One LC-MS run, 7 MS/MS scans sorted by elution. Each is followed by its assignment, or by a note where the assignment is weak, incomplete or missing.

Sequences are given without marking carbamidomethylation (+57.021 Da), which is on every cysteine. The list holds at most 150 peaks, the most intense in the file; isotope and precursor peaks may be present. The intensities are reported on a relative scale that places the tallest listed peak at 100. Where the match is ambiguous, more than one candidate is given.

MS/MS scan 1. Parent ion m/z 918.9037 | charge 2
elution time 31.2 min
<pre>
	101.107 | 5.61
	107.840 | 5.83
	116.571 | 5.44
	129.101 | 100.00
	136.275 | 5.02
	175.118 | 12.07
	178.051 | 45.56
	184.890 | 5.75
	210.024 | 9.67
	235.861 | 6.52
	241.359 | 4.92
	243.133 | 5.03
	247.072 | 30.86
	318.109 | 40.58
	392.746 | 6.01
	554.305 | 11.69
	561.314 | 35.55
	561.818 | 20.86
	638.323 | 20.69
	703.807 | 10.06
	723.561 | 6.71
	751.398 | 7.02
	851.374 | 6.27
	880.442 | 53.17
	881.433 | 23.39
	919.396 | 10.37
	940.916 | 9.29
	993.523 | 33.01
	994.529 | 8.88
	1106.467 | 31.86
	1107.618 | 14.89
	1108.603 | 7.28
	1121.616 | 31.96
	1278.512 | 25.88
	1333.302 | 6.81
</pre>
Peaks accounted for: 175.118 y(1), 1106.467 y(10), 1278.512 y(12), 703.807 y(13)^2+, 247.072 b(2), 318.109 b(3), 101.107 immonium K
Best hit: MDALKGDGGNSWGNQMR [0.90]
Molecular formula: C74H117N25O26S2 | Precursor error: -6.2 ppm | Taxon: Streptomyces coelicolor | Precursor neutral mass: 1835.793 Da | Order not shown by the fragments: M1-D2, G6-D7, G8-M16

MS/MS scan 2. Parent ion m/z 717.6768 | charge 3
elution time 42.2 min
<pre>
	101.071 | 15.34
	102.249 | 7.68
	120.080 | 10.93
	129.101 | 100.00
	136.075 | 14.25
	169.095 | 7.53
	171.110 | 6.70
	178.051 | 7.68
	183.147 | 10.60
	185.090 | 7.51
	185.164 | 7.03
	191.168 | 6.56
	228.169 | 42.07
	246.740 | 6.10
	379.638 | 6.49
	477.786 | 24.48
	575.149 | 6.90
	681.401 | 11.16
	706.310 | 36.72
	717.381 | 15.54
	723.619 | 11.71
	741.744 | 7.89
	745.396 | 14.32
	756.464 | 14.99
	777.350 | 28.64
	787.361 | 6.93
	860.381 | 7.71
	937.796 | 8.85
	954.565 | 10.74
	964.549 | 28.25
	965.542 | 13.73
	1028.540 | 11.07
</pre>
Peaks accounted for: 745.396 y(7), 1028.540 y(10), 706.310 b(5), 777.350 b(6), 681.401 y(7)-CH4SO, 101.071 immonium Q, 136.075 immonium Y
Best hit: RQEYEAM[+15.9949]QAPSVGGVM[+15.9949]LPR [0.60]
Precursor neutral mass: 2150.009 Da

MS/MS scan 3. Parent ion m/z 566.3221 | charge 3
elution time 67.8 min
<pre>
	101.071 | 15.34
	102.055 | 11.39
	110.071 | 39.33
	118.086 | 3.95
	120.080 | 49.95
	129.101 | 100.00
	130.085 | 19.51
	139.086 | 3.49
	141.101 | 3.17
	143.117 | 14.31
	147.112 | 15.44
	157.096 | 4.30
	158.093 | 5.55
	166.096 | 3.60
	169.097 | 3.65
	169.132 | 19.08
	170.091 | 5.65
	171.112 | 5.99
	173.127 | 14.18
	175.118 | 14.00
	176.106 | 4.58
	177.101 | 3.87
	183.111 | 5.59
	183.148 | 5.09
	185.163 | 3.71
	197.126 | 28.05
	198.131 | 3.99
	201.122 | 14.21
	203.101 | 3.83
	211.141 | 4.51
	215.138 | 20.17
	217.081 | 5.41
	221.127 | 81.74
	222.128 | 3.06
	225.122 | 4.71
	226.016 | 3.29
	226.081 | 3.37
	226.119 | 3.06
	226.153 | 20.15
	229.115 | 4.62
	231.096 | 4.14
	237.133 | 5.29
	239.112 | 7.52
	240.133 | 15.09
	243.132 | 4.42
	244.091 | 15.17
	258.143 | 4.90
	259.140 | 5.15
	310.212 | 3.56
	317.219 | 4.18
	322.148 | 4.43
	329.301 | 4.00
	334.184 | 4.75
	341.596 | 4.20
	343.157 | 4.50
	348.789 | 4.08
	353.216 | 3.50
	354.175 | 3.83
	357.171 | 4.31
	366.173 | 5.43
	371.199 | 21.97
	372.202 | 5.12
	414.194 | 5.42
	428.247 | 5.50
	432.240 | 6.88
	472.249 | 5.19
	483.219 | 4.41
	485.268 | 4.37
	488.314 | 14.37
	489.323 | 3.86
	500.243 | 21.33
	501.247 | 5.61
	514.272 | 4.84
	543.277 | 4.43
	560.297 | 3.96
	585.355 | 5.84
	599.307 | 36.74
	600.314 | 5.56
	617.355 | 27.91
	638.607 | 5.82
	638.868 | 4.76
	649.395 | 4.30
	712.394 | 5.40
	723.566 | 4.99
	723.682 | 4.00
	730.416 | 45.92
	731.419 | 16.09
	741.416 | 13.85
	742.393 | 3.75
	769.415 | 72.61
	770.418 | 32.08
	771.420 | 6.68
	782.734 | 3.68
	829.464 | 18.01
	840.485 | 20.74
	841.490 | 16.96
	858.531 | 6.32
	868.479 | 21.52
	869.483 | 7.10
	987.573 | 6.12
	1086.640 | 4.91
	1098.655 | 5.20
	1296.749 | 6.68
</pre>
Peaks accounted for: 147.112 y(1), 317.219 y(3), 432.240 y(4), 560.297 y(5), 730.416 y(7), 829.464 y(8), 1098.655 y(11), 371.199 b(3), 500.243 b(4), 599.307 b(5), 712.394 b(6), 769.415 b(7), 868.479 b(8), 129.101 y(1)-H2O, 130.085 y(1)-NH3, 201.122 y(2)-NH3, 543.277 y(5)-NH3, 120.080 b(2)-NH3^2+, 354.175 b(3)-NH3, 177.101 b(3)-H2O^2+, 483.219 b(4)-NH3, 472.249 a(4), 741.416 a(7), 840.485 a(8), 343.157 int(QDV), 357.171 int(LQD), 414.194 int(GLQD), 101.071 immonium Q, 102.055 immonium E, 372.202 b(3) iso1, 501.247 b(4) iso1, 600.314 b(5) iso1, 731.419 y(7) iso1, 770.418 b(7) iso1, 771.420 b(7) iso2, 841.490 a(8) iso1, 869.483 b(8) iso1
Best hit: RVDEVLGVVGLQDVAK [0.99]
Molecular formula: C74H129N21O24 | Precursor error: -4.4 ppm | Taxon: Streptomyces coelicolor | Precursor neutral mass: 1695.944 Da | Order not shown by the fragments: R1-D3, G10-L11, V14-A15

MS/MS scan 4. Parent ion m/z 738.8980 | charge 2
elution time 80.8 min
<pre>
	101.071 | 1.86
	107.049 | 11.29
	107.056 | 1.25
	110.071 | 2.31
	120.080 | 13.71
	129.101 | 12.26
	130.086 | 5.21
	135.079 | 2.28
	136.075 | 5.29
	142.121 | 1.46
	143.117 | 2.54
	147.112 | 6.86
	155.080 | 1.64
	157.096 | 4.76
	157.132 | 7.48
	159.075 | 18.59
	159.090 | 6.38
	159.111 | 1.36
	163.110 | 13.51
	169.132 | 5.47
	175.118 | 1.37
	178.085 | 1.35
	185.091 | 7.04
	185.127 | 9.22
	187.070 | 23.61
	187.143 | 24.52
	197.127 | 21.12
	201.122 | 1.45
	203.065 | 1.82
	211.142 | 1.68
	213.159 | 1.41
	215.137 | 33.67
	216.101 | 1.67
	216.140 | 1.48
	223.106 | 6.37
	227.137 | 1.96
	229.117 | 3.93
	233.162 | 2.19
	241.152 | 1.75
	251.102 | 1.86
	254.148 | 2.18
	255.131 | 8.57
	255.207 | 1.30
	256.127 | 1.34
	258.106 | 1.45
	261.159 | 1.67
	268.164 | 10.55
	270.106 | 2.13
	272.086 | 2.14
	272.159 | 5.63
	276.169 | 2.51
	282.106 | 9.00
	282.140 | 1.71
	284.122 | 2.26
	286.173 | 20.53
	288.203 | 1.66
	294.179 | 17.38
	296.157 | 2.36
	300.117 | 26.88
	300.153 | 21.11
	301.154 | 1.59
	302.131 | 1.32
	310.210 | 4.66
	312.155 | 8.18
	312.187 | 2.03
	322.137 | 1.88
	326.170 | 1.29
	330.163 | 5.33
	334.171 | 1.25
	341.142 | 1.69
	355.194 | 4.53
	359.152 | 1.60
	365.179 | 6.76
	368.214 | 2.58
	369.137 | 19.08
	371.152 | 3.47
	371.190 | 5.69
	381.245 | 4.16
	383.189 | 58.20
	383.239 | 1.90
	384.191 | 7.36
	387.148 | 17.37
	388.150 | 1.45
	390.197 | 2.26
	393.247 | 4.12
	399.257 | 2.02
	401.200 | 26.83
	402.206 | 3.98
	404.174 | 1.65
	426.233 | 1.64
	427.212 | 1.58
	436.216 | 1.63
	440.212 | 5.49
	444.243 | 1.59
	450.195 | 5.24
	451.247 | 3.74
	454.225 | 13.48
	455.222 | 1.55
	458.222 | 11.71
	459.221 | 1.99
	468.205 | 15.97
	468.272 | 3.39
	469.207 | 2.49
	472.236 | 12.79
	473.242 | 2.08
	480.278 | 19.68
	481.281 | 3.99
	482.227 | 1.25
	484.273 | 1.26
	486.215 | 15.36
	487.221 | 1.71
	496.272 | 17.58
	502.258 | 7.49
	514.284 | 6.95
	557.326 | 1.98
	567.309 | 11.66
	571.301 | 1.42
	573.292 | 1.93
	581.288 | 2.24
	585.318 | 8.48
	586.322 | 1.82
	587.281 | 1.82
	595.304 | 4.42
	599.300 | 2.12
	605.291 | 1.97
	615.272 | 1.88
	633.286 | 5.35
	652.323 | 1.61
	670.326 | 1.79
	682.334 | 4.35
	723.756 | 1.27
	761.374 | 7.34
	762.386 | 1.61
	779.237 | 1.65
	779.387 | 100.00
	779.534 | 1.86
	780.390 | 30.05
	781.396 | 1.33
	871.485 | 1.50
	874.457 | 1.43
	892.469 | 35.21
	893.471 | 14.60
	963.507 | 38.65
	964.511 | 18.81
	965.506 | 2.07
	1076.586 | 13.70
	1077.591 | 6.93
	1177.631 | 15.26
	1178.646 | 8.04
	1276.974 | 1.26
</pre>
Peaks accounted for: 147.112 y(1), 294.179 y(2), 393.247 y(3), 480.278 y(4), 595.304 y(5), 682.334 y(6), 779.387 y(7), 390.197 y(7)^2+, 892.469 y(8), 963.507 y(9), 1076.586 y(10), 1177.631 y(11), 187.070 b(2), 300.153 b(3), 401.200 b(4), 514.284 b(5), 585.318 b(6), 129.101 y(1)-H2O, 130.086 y(1)-NH3, 276.169 y(2)-H2O, 761.374 y(7)-H2O, 874.457 y(8)-H2O, 282.140 b(3)-H2O, 383.189 b(4)-H2O, 496.272 b(5)-H2O, 567.309 b(6)-H2O, 159.075 a(2), 272.159 a(3), 557.326 a(6), 157.096 int(PS-CO), 157.132 int(AI-CO), 185.091 int(PS), 185.127 int(AI), 187.143 int(IT-CO), 197.127 int(IT-H2O), 203.065 int(SD), 211.142 int(LP), 215.137 int(IT), 268.164 int(AIT-H2O), 282.106 int(PSD-H2O), 284.122 int(DSV-H2O), 286.173 int(AIT), 300.117 int(PSD), 302.131 int(DSV), 334.171 int(SVF), 387.148 int(PSDS), 399.257 int(AITL), 486.215 int(PSDSV), 633.286 int(PSDSVF), 120.080 immonium F, 216.140 int(IT) iso1, 301.154 b(3) iso1, 384.191 b(4)-H2O iso1, 388.150 int(PSDS) iso1, 402.206 b(4) iso1, 481.281 y(4) iso1, 487.221 int(PSDSV) iso1, 586.322 b(6) iso1, 780.390 y(7) iso1, 781.396 y(7) iso2, 893.471 y(8) iso1, 964.511 y(9) iso1, 965.506 y(9) iso2, 1077.591 y(10) iso1
Best hit: DAITLALPSDSVFK [0.99]
Molecular formula: C67H109N15O22 | Precursor error: -3.9 ppm | Taxon: Streptomyces coelicolor | Precursor neutral mass: 1475.781 Da | Order not shown by the fragments: D1-A2

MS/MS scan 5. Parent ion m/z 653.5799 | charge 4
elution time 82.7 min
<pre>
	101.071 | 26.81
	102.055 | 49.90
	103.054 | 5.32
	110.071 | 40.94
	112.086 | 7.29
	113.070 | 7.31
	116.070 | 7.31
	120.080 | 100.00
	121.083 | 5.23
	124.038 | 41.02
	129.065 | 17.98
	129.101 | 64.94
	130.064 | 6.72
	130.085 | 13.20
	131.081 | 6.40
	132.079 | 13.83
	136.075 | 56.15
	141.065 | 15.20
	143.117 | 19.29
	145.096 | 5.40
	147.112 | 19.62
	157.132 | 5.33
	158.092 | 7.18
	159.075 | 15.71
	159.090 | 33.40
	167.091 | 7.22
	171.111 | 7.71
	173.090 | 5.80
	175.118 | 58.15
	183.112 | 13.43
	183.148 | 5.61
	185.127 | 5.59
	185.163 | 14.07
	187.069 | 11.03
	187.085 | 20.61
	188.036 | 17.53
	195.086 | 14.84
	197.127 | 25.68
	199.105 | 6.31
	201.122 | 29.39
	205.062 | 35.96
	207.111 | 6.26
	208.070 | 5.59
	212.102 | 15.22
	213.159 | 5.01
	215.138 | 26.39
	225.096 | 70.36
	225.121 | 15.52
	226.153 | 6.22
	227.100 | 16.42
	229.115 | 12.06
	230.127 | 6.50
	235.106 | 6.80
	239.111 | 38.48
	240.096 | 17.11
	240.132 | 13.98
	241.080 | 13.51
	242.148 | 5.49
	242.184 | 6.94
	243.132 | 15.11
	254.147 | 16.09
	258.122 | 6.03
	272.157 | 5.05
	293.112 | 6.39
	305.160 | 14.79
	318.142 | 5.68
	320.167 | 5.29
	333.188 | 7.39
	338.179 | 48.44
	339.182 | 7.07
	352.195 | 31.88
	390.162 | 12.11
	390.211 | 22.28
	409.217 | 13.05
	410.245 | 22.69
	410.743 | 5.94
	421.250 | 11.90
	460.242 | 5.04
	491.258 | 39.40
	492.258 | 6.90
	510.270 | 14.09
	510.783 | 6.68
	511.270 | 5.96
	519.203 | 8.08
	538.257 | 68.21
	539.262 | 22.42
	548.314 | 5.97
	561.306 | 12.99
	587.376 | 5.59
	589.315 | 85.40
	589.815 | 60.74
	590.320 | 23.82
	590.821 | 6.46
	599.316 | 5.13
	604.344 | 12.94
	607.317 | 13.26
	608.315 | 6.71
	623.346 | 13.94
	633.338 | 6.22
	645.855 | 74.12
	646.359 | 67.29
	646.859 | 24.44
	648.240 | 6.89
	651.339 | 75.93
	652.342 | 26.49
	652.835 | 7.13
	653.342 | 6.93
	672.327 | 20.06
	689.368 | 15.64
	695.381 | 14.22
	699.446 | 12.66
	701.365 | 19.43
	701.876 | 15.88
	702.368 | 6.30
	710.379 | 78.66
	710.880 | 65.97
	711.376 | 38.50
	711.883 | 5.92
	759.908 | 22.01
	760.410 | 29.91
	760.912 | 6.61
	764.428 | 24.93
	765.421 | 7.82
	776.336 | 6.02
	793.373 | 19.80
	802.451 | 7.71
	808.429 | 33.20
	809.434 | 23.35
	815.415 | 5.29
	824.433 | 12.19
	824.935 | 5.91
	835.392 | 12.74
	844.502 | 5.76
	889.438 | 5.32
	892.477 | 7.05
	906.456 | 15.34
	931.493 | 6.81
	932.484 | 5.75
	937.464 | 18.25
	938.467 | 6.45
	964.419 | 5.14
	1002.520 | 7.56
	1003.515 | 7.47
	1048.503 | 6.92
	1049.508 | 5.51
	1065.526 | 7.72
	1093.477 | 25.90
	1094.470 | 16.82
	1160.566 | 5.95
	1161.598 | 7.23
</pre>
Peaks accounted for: 175.118 y(1), 421.250 y(3), 410.245 y(6)^2+, 589.315 y(10)^2+, 645.855 y(11)^2+, 710.379 y(12)^2+, 759.908 y(13)^2+, 824.433 y(14)^2+, 205.062 b(2), 318.142 b(3), 672.327 b(6), 835.392 b(7), 1093.477 b(9), 158.092 y(1)-NH3, 305.160 y(2)-NH3, 689.368 y(5)-NH3, 802.451 y(6)-NH3, 931.493 y(7)-NH3, 1002.520 y(8)-NH3, 701.365 y(12)-H2O^2+, 701.876 y(12)-NH3^2+, 815.415 y(14)-H2O^2+, 141.065 b(2)-CH4SO, 254.147 b(3)-CH4SO, 272.157 int(LGT), 390.162 int(PEY), 519.203 int(PEYE), 102.055 immonium E, 112.086 immonium R-NH3, 120.080 immonium F, 136.075 immonium Y, 121.083 immonium F iso1, 410.743 y(6)^2+ iso1, 589.815 y(10)^2+ iso1, 590.320 y(10)^2+ iso2, 590.821 y(10)^2+ iso3, 646.359 y(11)^2+ iso1, 646.859 y(11)^2+ iso2, 710.880 y(12)^2+ iso1, 711.376 y(12)^2+ iso2, 711.883 y(12)^2+ iso3, 760.410 y(13)^2+ iso1, 760.912 y(13)^2+ iso2, 824.935 y(14)^2+ iso1, 1003.515 y(8)-NH3 iso1
Best hit: GM[+15.9949]LKPEYEEVELGTAEIREVFR [0.99]
Molecular formula: C115H183N29O38S | Precursor error: -3.6 ppm | Taxon: Streptomyces coelicolor | Precursor neutral mass: 2610.290 Da | Order not shown by the fragments: G1-M2, K4-E6, G13-E16, I17-E19, V20-F21
Apparently also in the isolation window: SHIAEILQQEGFITGWK/3 at m/z 653.01, with 147.112 y(1), 225.096 b(2), 333.188 y(2), 338.179 b(3), 390.211 y(3), 409.217 b(4), 491.258 y(4), 538.257 b(5), 604.344 y(5), 651.339 b(6), 764.428 b(7), 808.429 y(7), 892.477 b(8), 937.464 y(8), 1065.526 y(9)

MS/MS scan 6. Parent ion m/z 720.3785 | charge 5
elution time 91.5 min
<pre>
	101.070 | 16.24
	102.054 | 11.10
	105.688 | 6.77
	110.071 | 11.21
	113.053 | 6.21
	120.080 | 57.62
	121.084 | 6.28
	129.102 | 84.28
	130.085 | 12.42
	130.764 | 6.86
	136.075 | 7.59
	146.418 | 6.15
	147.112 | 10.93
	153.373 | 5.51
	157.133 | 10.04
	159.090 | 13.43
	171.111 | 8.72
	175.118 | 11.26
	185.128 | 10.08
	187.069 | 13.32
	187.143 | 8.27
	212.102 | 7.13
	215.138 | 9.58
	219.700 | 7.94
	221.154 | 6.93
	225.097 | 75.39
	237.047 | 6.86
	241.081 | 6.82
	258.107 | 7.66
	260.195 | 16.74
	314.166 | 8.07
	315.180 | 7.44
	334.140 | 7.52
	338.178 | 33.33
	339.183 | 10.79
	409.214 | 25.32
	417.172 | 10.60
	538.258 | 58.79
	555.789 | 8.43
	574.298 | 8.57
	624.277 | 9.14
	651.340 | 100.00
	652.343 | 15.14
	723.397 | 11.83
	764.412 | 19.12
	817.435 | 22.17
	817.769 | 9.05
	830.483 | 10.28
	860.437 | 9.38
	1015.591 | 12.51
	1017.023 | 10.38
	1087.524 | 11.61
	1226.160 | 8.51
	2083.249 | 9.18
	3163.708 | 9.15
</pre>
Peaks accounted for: 147.112 y(1), 260.195 y(2), 830.483 y(7), 1015.591 y(9), 225.097 b(2), 113.053 b(2)^2+, 338.178 b(3), 409.214 b(4), 538.258 b(5), 651.340 b(6), 764.412 b(7), 129.102 y(1)-H2O, 130.085 y(1)-NH3, 157.133 int(IA-CO), 185.128 int(IA), 187.069 int(EG), 187.143 int(IT-CO), 215.138 int(IT), 258.107 int(QE), 314.166 int(IAE), 315.180 int(WK), 334.140 int(EGF), 101.070 immonium Q, 102.054 immonium E, 110.071 immonium H, 120.080 immonium F, 159.090 immonium W, 121.084 immonium F iso1, 339.183 b(3) iso1, 652.343 b(6) iso1
Best hit: SHIAEILQQEGFITGWKTEDAEVGKNLTLELK [0.90]
Molecular formula: C161H257N41O52 | Precursor error: -4.6 ppm | Taxon: Streptomyces coelicolor | Precursor neutral mass: 3596.856 Da | Order not shown by the fragments: S1-H2, Q8-V23, G24-K25, N26-E30

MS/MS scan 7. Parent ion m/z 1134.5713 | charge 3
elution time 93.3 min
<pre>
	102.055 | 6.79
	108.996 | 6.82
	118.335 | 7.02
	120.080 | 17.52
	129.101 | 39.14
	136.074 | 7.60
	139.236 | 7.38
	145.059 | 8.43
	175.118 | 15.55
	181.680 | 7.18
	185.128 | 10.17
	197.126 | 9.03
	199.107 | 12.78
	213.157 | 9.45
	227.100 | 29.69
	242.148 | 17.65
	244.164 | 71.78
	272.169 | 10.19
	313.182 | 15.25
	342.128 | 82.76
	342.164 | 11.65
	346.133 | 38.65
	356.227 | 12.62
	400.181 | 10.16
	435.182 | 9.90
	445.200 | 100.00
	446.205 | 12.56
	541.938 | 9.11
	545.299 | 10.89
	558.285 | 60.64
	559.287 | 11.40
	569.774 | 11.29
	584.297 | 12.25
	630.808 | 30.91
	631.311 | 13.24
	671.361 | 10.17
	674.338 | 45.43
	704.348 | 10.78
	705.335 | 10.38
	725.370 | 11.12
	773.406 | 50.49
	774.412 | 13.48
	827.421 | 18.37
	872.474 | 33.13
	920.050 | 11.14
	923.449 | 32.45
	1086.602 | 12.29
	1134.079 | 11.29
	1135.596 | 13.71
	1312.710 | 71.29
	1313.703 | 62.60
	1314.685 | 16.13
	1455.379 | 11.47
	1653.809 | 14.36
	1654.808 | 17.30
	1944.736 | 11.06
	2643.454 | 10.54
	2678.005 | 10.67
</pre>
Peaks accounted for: 175.118 y(1), 545.299 y(4), 674.338 y(5), 773.406 y(6), 872.474 y(7), 1086.602 y(9), 1312.710 y(11), 1653.809 y(14), 827.421 y(14)^2+, 242.148 b(3), 313.182 b(4), 584.297 b(7), 630.808 b(13)^2+, 704.348 b(14)^2+, 923.449 b(18)^2+, 342.128 int(PED), 435.182 int(AAEY), 102.055 immonium E, 120.080 immonium F, 136.074 immonium Y, 631.311 b(13)^2+ iso1, 774.412 y(6) iso1, 1313.703 y(11) iso1, 1654.808 y(14) iso1
Best hit: AGIAAAEYAQKADFVELPEDPETLVVEQIER [0.90]
Molecular formula: C151H237N37O52 | Precursor error: -3.5 ppm | Taxon: Streptomyces coelicolor | Precursor neutral mass: 3400.692 Da | Order not shown by the fragments: A1-I3, A5-E7, Y8-D13, V15-L17, E19-D20, P21-E22, T23-L24, Q28-E30

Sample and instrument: Sample source (organism): Streptomyces coelicolor A3(2). Protein cleavage by trypsin. Recorded with HCD fragmentation (instrument: Q Exactive).